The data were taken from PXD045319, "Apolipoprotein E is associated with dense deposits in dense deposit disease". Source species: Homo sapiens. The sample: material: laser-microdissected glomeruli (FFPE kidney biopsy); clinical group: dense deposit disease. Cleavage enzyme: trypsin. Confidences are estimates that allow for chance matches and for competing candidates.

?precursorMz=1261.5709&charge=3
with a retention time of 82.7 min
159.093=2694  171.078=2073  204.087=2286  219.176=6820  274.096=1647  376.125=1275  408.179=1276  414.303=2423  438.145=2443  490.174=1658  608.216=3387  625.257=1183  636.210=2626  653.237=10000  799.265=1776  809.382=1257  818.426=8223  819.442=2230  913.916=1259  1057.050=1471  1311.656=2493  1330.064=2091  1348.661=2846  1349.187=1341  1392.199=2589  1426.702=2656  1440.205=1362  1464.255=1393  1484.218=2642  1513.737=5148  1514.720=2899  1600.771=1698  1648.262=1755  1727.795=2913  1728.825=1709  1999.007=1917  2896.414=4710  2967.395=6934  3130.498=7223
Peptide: [+57.0215]-GTC[+57.0215]NYYANSYSFWLATVDVSDMFSKP[+15.9949]QSETLK [0.40]
What each peak is: 159.093 is immonium W | 376.125 is b3 | 438.145 is internal C[+57.0215]NY | 490.174 is b4 | 636.210 is b5-NH3 | 653.237 is b5 | 799.265 is b6-NH3 | 818.426 is y7 | 1311.656 is y11 | 1426.702 is y12 | 1440.205 is y25-NH3^2 | 1484.218 is y26^2 | 1513.737 is y13 | 1727.795 is y15 | 1999.007 is y18 | 2896.414 is y25 | 2967.395 is y26 | 3130.498 is y27